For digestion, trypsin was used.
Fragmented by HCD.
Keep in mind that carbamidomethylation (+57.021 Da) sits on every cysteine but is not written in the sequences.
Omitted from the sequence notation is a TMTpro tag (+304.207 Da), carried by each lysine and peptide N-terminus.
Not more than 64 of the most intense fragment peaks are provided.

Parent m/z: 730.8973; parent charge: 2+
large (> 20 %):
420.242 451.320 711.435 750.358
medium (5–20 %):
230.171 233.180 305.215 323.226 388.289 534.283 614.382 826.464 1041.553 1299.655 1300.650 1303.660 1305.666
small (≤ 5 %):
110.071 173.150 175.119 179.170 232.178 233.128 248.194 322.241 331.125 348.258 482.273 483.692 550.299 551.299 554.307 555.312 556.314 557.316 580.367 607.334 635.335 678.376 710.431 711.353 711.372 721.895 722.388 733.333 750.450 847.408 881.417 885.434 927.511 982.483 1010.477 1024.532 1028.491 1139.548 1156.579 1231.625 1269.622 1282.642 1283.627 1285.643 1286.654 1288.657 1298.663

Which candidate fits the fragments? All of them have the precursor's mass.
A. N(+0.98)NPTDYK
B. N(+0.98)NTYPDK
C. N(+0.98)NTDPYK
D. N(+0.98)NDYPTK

Candidate C. How many b and y ions match? 8 for A, 8 for B, 12 for C and 6 for D.

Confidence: 0.99
Peak identities: cleaved tag at 305.22, int NTD at 331.13, b(1) at 420.24, y(1) at 451.32, b(2) at 534.28, a(3) at 607.33, y(2) at 614.38, b(3) at 635.34, y(3) at 711.44, prec-H2O(2+) at 721.90, prec-NH3(2+) at 722.39, b(4)-NH3 at 733.33, b(4) at 750.36, y(4) at 826.46, b(5) at 847.41, y(5) at 927.51, a(6) at 982.48, b(6) at 1010.48, y(6)-NH3 at 1024.53, y(6) at 1041.55